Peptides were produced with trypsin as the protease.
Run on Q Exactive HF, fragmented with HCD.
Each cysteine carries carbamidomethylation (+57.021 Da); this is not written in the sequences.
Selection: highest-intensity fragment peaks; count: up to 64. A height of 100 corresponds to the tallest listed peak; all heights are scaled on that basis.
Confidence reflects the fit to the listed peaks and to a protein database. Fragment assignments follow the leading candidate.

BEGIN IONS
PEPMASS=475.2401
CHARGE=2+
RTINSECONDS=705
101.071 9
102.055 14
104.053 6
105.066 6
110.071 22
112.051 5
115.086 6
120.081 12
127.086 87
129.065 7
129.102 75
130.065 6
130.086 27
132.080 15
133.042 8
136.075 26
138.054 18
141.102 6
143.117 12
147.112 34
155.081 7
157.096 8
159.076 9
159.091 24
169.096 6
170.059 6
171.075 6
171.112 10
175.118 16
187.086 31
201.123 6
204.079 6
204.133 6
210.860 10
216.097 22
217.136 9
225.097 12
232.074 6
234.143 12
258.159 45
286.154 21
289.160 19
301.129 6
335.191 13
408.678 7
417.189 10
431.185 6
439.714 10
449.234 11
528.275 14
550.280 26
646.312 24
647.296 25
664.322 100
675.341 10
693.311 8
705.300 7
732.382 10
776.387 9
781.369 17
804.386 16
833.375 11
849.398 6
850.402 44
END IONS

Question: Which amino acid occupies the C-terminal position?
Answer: That is lysine (K).

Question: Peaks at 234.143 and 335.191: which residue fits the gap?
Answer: Delta = 101.048; match: threonine (T) (residue mass 101.048).

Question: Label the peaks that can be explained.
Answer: 147.112: y1, 234.143: y2, 335.191: y3, 449.234: y4, 550.280: y5, 664.322: y6, 850.402: y7, 286.154: b2, 129.102: y1-H2O, 130.086: y1-NH3, 646.312: y6-H2O, 647.296: y6-NH3, 833.375: y7-NH3, 417.189: y7-NH3²⁺, 258.159: a2, 431.185: int. NTNT, 159.091: imm. W

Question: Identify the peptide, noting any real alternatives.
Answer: VWNTNTSK
Probability correct: 99%